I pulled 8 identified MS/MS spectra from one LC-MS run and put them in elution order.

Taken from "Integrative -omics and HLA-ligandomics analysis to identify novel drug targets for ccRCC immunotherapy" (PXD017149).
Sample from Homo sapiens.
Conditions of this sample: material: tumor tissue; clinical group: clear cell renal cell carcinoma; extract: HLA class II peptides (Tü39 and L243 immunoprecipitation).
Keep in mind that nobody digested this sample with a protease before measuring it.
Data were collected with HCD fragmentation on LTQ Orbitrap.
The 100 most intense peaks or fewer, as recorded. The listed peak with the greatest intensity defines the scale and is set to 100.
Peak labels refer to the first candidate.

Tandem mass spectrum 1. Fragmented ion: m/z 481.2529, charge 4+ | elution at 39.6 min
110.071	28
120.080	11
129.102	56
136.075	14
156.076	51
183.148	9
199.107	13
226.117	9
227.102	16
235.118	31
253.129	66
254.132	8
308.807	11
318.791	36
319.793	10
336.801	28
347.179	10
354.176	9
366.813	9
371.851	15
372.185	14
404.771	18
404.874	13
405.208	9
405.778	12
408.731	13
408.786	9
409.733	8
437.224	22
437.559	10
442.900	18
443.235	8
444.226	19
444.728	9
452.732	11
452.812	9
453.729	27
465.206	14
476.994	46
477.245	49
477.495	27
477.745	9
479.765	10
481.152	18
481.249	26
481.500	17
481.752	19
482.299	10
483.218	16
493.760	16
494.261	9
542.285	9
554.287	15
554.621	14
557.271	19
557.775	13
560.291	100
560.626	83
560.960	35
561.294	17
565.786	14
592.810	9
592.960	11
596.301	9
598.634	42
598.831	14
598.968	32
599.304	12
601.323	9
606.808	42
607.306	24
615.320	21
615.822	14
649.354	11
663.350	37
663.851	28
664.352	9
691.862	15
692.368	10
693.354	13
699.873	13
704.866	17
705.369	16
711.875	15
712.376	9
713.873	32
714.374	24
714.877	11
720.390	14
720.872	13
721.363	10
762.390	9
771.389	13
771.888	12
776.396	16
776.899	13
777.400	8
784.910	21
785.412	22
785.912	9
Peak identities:
  156.076 y(1) +H
  253.129 y(2) +P
  354.176 y(3) +T
  483.218 y(4) +E
  596.301 y(5) +L
  693.354 y(6) +P
  347.179 y(6)^2+
  560.291 y(14)^3+
  598.634 y(15)^3+ +D
  565.786 b(9)^2+
  615.320 b(10)^2+ +V
  442.900 b(11)^3+ +P
  720.390 b(12)^2+ +L
  784.910 b(13)^2+ +E
  235.118 y(2)-18
  465.206 y(4)-18
  226.117 b(2)-18
  227.102 b(2)-17
  557.271 b(9)-17^2+
  606.808 b(10)-17^2+
  711.875 b(12)-17^2+
  776.396 b(13)-17^2+
  476.994 parent-17^4+
  481.249 parent^4+
  199.107 internal TP
  110.071 H immonium
  136.075 Y immonium
  254.132 y(2) iso1
  443.235 b(11)^3+ iso1
  477.245 parent-17^4+ iso1
  477.495 parent-17^4+ iso2
  477.745 parent-17^4+ iso3
  481.500 parent^4+ iso1
  481.752 parent^4+ iso2
  557.775 b(9)-17^2+ iso1
  560.626 y(14)^3+ iso1
  560.960 y(14)^3+ iso2
  561.294 y(14)^3+ iso3
  598.968 y(15)^3+ iso1
  599.304 y(15)^3+ iso2
  607.306 b(10)-17^2+ iso1
  615.822 b(10)^2+ iso1
  712.376 b(12)-17^2+ iso1
  776.899 b(13)-17^2+ iso1
  777.400 b(13)-17^2+ iso2
  785.412 b(13)^2+ iso1
  785.912 b(13)^2+ iso2
Likeliest peptide: KDPANRRYEVPLETPH (prob. 99%)
Mods: none | Neutral mass: 1920.982 Da

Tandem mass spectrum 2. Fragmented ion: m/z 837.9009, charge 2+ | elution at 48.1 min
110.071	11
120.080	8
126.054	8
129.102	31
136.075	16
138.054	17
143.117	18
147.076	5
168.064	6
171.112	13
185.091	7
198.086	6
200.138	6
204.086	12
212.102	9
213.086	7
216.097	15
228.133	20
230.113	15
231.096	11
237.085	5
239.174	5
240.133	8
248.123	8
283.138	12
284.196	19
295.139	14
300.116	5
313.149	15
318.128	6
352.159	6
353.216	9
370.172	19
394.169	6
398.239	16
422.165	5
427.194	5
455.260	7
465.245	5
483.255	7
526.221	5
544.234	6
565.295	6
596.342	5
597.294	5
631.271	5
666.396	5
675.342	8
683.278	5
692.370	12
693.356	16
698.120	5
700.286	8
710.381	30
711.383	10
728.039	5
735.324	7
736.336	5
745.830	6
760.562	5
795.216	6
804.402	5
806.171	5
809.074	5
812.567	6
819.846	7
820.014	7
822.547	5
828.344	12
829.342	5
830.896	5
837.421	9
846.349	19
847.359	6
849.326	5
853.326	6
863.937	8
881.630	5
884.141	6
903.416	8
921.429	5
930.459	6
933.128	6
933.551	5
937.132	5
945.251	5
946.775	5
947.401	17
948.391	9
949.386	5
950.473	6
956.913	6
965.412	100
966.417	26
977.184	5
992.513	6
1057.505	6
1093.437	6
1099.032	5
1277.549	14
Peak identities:
  248.123 y(2) +QT
  683.278 y(7)
  965.412 y(10) +PGQ
  1277.549 y(13) +PSQ
  171.112 b(2) +GI
  284.196 b(3) +L
  398.239 b(4) +N
  710.381 b(7) +PSQ
  992.513 b(10) +PGQ
  230.113 y(2)-18
  231.096 y(2)-17
  318.128 y(3)-17
  947.401 y(10)-18
  948.391 y(10)-17
  565.295 b(6)-17
  692.370 b(7)-18
  693.356 b(7)-17
  143.117 a(2)
  283.138 internal QPG
  295.139 internal PSQ-18
  313.149 internal PSQ
  370.172 internal SQPG
  427.194 internal NPSQ
  544.234 internal PGQSSS
  711.383 b(7) iso1
  949.386 y(10)-17 iso1
  966.417 y(10) iso1
Likeliest peptide: GILNPSQPGQSSSSSQT (prob. 90%)
Mods: none | Neutral mass: 1673.787 Da

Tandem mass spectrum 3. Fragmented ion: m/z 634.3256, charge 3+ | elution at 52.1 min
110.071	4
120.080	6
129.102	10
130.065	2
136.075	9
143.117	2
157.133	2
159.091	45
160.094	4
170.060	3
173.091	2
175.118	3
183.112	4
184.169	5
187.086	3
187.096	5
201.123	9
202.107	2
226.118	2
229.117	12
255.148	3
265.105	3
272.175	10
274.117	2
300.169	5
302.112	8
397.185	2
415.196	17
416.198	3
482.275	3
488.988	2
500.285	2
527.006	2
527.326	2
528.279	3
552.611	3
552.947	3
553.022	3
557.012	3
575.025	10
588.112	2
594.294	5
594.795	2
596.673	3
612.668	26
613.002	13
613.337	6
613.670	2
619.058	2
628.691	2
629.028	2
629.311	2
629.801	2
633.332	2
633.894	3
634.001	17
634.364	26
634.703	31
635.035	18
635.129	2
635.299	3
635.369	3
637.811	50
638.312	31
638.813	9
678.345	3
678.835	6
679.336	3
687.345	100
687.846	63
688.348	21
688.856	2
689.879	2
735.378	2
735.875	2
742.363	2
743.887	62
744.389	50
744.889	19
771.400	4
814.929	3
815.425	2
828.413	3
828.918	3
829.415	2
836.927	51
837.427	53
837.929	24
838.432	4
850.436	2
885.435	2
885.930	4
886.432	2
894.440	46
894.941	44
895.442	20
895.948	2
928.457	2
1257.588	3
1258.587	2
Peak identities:
  594.294 y(10)^2+
  637.811 y(11)^2+ +S
  687.345 y(12)^2+ +V
  743.887 y(13)^2+ +L
  836.927 y(14)^2+ +W
  894.440 y(15)^2+ +D
  229.117 b(2) +ID
  415.196 b(3) +W
  528.279 b(4) +L
  742.363 y(6)-17
  928.457 y(8)-17
  1257.588 y(11)-17
  678.345 y(12)-18^2+
  678.835 y(12)-17^2+
  735.378 y(13)-17^2+
  885.435 y(15)-18^2+
  885.930 y(15)-17^2+
  397.185 b(3)-18
  201.123 a(2)
  500.285 a(4)
  272.175 internal WL-28
  274.117 internal DW-28
  300.169 internal WL
  302.112 internal DW
  159.091 W immonium
  160.094 W immonium iso1
  416.198 b(3) iso1
  594.795 y(10)^2+ iso1
  638.312 y(11)^2+ iso1
  638.813 y(11)^2+ iso2
  679.336 y(12)-17^2+ iso1
  687.846 y(12)^2+ iso1
  688.348 y(12)^2+ iso2
  688.856 y(12)^2+ iso3
  735.875 y(13)-17^2+ iso1
  744.389 y(13)^2+ iso1
  744.889 y(13)^2+ iso2
  837.427 y(14)^2+ iso1
  837.929 y(14)^2+ iso2
  838.432 y(14)^2+ iso3
  886.432 y(15)-17^2+ iso1
  894.941 y(15)^2+ iso1
  895.442 y(15)^2+ iso2
  895.948 y(15)^2+ iso3
  1258.587 y(11)-17 iso1
Likeliest peptide: IDWLVSNQSVRNRQEG (prob. 90%)
Mods: none | Neutral mass: 1899.955 Da

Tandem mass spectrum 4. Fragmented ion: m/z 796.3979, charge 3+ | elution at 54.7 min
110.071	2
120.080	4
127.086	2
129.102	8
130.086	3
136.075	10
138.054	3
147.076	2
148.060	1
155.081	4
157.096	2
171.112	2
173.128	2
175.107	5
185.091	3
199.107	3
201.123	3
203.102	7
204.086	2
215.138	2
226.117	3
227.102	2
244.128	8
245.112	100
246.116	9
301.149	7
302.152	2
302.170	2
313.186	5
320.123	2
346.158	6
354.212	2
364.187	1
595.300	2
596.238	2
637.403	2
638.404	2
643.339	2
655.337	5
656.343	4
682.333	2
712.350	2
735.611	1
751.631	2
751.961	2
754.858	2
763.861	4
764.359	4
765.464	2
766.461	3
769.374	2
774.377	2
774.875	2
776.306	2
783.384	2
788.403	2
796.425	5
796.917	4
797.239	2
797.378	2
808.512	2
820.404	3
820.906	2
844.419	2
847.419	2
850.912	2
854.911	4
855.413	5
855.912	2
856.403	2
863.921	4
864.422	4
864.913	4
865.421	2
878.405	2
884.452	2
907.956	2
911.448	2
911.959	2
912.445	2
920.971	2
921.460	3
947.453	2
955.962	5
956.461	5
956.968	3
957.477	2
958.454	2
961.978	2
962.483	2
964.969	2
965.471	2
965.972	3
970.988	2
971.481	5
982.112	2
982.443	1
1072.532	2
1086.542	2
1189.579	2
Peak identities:
  148.060 y(1) +E
  245.112 y(2) +P
  346.158 y(3) +T
  203.102 b(2) +TT
  643.339 b(6)
  844.419 b(8) +SN
  958.454 b(9) +N
  1086.542 b(10) +K
  783.384 b(15)^2+
  864.913 b(16)^2+ +Y
  921.460 b(17)^2+ +L
  964.969 b(18)^2+ +S
  227.102 y(2)-18
  763.861 y(14)-17^2+
  820.404 y(15)-18^2+
  863.921 y(16)-18^2+
  185.091 b(2)-18
  712.350 b(7)-18
  774.377 b(15)-18^2+
  955.962 b(18)-18^2+
  175.107 a(2)
  171.112 internal TP-28
  173.128 internal LS-28
  199.107 internal TP
  201.123 internal LS
  215.138 internal LT
  302.170 internal SLT
  313.186 internal PSK
  364.187 internal SYL
  136.075 Y immonium
  246.116 y(2) iso1
  764.359 y(14)-17^2+ iso1
  774.875 b(15)-18^2+ iso1
  820.906 y(15)-18^2+ iso1
  864.422 y(16)-18^2+ iso1
  865.421 b(16)^2+ iso1
  956.461 b(18)-18^2+ iso1
  956.968 b(18)-18^2+ iso2
  957.477 b(18)-18^2+ iso3
  965.471 b(18)^2+ iso1
  965.972 b(18)^2+ iso2
Likeliest peptide: TTPSKQSNNKYAASSYLSLTPE (prob. 99%)
Mods: none | Neutral mass: 2386.172 Da

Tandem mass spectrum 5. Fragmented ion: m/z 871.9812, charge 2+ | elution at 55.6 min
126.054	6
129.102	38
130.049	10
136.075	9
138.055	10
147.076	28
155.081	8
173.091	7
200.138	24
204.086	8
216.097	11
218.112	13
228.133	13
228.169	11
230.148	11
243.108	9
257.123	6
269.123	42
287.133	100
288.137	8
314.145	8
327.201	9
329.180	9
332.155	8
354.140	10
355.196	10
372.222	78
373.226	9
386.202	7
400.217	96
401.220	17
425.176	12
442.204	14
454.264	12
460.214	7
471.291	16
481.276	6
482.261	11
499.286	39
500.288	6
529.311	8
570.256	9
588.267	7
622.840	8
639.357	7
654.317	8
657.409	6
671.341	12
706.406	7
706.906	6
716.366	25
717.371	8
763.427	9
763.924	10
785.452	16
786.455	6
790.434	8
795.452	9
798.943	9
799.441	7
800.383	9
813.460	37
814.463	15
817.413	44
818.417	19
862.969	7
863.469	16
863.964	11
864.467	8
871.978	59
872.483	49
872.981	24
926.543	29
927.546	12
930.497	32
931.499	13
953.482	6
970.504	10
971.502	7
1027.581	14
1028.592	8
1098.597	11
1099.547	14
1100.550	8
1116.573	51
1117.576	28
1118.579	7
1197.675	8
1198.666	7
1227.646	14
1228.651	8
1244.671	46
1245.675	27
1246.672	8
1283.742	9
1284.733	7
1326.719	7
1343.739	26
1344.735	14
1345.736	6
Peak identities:
  147.076 y(1) +Q
  218.112 y(2) +A
  332.155 y(3) +N
  460.214 y(4) +Q
  588.267 y(5) +Q
  716.366 y(6) +K
  817.413 y(7) +T
  930.497 y(8) +I
  1116.573 y(9) +W
  1244.671 y(10) +K
  622.840 y(10)^2+
  1343.739 y(11) +V
  173.091 b(2) +AT
  287.133 b(3) +N
  400.217 b(4) +I
  499.286 b(5) +V
  813.460 b(7) +KW
  926.543 b(8) +I
  1027.581 b(9) +T
  1283.742 b(11) +KQ
  706.406 b(12)^2+ +Q
  763.427 b(13)^2+ +N
  798.943 b(14)^2+ +A
  130.049 y(1)-17
  314.145 y(3)-18
  442.204 y(4)-18
  800.383 y(7)-17
  1099.547 y(9)-17
  1227.646 y(10)-17
  1326.719 y(11)-17
  155.081 b(2)-18
  269.123 b(3)-18
  481.276 b(5)-18
  482.261 b(5)-17
  795.452 b(7)-18
  790.434 b(14)-17^2+
  372.222 a(4)
  471.291 a(5)
  862.969 parent-18^2+
  863.469 parent-17^2+
  871.978 parent^2+
  200.138 internal NI-28
  216.097 internal TN
  228.133 internal NI
  228.169 internal VK
  230.148 internal TK
  243.108 internal QN
  257.123 internal QQ
  327.201 internal NIV
  329.180 internal TNI
  529.311 internal KWIT
  288.137 b(3) iso1
  373.226 a(4) iso1
  401.220 b(4) iso1
  500.288 b(5) iso1
  706.906 b(12)^2+ iso1
  717.371 y(6) iso1
  763.924 b(13)^2+ iso1
  799.441 b(14)^2+ iso1
  814.463 b(7) iso1
  818.417 y(7) iso1
  863.964 parent-17^2+ iso1
  864.467 parent-17^2+ iso2
  872.483 parent^2+ iso1
  872.981 parent^2+ iso2
  927.546 b(8) iso1
  931.499 y(8) iso1
  1028.592 b(9) iso1
  1100.550 y(9)-17 iso1
  1117.576 y(9) iso1
  1118.579 y(9) iso2
  1228.651 y(10)-17 iso1
  1245.675 y(10) iso1
  1246.672 y(10) iso2
  1344.735 y(11) iso1
  1345.736 y(11) iso2
Likeliest peptide: ATNIVKWITKQQNAQ (prob. 99%)
Mods: none | Neutral mass: 1741.948 Da

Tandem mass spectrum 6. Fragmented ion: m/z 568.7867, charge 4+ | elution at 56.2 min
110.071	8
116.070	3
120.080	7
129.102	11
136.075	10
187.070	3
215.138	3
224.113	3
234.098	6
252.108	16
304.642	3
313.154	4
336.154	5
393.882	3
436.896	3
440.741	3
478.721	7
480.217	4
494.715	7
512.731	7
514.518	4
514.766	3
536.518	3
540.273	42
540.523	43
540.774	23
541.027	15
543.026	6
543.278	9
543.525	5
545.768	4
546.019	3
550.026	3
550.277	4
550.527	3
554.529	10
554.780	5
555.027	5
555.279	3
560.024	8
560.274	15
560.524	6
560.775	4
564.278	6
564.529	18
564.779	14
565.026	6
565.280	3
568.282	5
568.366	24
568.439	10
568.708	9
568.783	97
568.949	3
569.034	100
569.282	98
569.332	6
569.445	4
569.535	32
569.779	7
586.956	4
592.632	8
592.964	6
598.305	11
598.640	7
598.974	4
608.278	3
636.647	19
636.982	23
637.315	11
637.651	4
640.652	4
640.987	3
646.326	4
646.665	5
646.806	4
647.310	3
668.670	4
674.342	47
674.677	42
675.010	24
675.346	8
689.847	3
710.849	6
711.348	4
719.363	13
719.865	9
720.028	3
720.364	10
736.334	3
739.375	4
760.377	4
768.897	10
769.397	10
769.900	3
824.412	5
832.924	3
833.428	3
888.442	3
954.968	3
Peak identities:
  336.154 y(3) +PYG
  393.882 y(9)^3+
  436.896 y(10)^3+ +E
  719.363 y(11)^2+ +E
  768.897 y(12)^2+ +V
  832.924 y(13)^2+ +Q
  598.305 y(14)^3+ +Q
  636.647 y(15)^3+ +D
  674.342 y(16)^3+ +L
  720.028 y(17)^3+ +H
  540.273 y(17)^4+
  554.529 y(18)^4+ +G
  252.108 b(3) +GGH
  480.217 b(5) +LD
  608.278 b(6) +Q
  304.642 b(6)^2+
  736.334 b(7) +Q
  646.326 b(16)^3+
  710.849 y(11)-17^2+
  760.377 y(12)-17^2+
  824.412 y(13)-17^2+
  888.442 y(14)-17^2+
  234.098 b(3)-18
  224.113 a(3)
  564.278 parent-18^4+
  564.529 parent-17^4+
  568.783 parent^4+
  110.071 H immonium
  120.080 F immonium
  136.075 Y immonium
  540.523 y(17)^4+ iso1
  540.774 y(17)^4+ iso2
  541.027 y(17)^4+ iso3
  554.780 y(18)^4+ iso1
  555.027 y(18)^4+ iso2
  555.279 y(18)^4+ iso3
  564.779 parent-17^4+ iso1
  565.026 parent-17^4+ iso2
  565.280 parent-17^4+ iso3
  569.034 parent^4+ iso1
  569.282 parent^4+ iso2
  569.535 parent^4+ iso3
  598.640 y(14)^3+ iso1
  598.974 y(14)^3+ iso2
  636.982 y(15)^3+ iso1
  637.315 y(15)^3+ iso2
  637.651 y(15)^3+ iso3
  646.665 b(16)^3+ iso1
  674.677 y(16)^3+ iso1
  675.010 y(16)^3+ iso2
  675.346 y(16)^3+ iso3
  711.348 y(11)-17^2+ iso1
  719.865 y(11)^2+ iso1
  720.364 y(11)^2+ iso2
  769.397 y(12)^2+ iso1
  769.900 y(12)^2+ iso2
  833.428 y(13)^2+ iso1
Likeliest peptide: GGHLDQQVEEFRRRVEPYG (prob. 99%)
Mods: none | Neutral mass: 2271.118 Da

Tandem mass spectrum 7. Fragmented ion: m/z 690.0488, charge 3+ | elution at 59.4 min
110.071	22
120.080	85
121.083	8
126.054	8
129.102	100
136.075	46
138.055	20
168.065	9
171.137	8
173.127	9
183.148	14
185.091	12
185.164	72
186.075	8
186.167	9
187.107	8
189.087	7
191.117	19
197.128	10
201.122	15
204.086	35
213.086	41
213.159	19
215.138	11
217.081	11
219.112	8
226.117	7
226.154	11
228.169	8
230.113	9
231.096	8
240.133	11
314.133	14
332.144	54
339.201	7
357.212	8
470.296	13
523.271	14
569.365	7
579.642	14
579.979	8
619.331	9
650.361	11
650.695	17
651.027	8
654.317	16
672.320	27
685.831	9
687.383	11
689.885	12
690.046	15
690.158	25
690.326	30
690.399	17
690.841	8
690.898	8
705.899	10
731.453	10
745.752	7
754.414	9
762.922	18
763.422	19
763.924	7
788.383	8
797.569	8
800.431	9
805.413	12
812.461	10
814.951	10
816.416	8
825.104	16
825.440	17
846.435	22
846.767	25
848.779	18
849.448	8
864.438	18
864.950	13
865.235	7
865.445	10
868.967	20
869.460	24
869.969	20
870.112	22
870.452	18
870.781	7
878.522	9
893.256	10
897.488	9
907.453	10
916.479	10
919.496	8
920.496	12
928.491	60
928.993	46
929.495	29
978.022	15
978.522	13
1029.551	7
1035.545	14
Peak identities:
  332.144 y(3) +PDT
  907.453 y(8)
  1035.545 y(9) +K
  864.438 y(15)^2+
  928.491 y(16)^2+ +K
  619.331 y(16)^3+
  978.022 y(17)^2+ +V
  213.159 b(2) +IV
  470.296 b(4) +KE
  569.365 b(5) +V
  920.496 b(8) +STY
  217.081 y(2)-18
  314.133 y(3)-18
  919.496 y(16)-18^2+
  185.164 a(2)
  690.046 parent^3+
  339.201 internal VKE-18
  357.212 internal VKE
  136.075 Y immonium
  186.167 a(2) iso1
  928.993 y(16)^2+ iso1
  929.495 y(16)^2+ iso2
  978.522 y(17)^2+ iso1
Likeliest peptide: IVKEVSTYIKKIGYNPDT (prob. 99%)
Mods: none | Neutral mass: 2067.125 Da

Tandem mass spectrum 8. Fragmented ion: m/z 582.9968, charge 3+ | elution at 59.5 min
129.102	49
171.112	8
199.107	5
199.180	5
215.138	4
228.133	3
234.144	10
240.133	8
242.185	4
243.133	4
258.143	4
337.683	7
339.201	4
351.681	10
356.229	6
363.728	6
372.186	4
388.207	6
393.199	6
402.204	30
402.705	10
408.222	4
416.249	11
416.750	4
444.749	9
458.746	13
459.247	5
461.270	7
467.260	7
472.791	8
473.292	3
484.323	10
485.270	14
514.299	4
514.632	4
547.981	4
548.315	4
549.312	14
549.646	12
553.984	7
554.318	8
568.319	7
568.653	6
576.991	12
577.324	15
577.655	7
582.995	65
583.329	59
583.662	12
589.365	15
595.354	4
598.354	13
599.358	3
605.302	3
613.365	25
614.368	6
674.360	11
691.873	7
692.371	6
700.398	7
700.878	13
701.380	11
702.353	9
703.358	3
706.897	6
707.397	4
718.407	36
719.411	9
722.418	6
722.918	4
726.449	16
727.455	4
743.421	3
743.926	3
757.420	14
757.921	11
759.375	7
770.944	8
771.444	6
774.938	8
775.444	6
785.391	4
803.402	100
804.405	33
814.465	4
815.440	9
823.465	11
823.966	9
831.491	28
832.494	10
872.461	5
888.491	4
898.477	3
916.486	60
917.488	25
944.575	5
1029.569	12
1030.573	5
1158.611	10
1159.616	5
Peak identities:
  234.144 y(2) +KS
  461.270 y(4) +NL
  589.365 y(5) +K
  718.407 y(6) +E
  831.491 y(7) +I
  416.249 y(7)^2+
  944.575 y(8) +I
  472.791 y(8)^2+
  774.938 y(13)^2+
  823.465 y(14)^2+ +P
  549.312 y(14)^3+
  199.107 b(2) +TP
  674.360 b(6)
  337.683 b(6)^2+
  803.402 b(7) +E
  402.204 b(7)^2+
  916.486 b(8) +I
  458.746 b(8)^2+
  1029.569 b(9) +I
  1158.611 b(10) +E
  700.878 b(12)^2+ +KN
  757.420 b(13)^2+ +L
  700.398 y(6)-18
  814.465 y(7)-17
  785.391 b(7)-18
  393.199 b(7)-18^2+
  898.477 b(8)-18
  691.873 b(12)-18^2+
  171.112 a(2)
  888.491 a(8)
  576.991 parent-18^3+
  577.324 parent-17^3+
  582.995 parent^3+
  215.138 internal EI-28
  228.133 internal NL
  240.133 internal EK-18
  242.185 internal LK
  243.133 internal EI
  258.143 internal EK
  356.229 internal KNL
  372.186 internal EKN
  484.323 internal KNLK
  485.270 internal IEKN
  702.353 internal PTRFAE
  402.705 b(7)^2+ iso1
  416.750 y(7)^2+ iso1
  459.247 b(8)^2+ iso1
  473.292 y(8)^2+ iso1
  549.646 y(14)^3+ iso1
  577.655 parent-17^3+ iso1
  583.329 parent^3+ iso1
  583.662 parent^3+ iso2
  692.371 b(12)-18^2+ iso1
  701.380 b(12)^2+ iso1
  703.358 internal PTRFAE iso1
  719.411 y(6) iso1
  757.921 b(13)^2+ iso1
  775.444 y(13)^2+ iso1
  804.405 b(7) iso1
  823.966 y(14)^2+ iso1
  832.494 y(7) iso1
  917.488 b(8) iso1
  1030.573 b(9) iso1
  1159.616 b(10) iso1
Likeliest peptide: TPTRFAEIIEKNLKS (prob. 99%)
Mods: none | Neutral mass: 1745.969 Da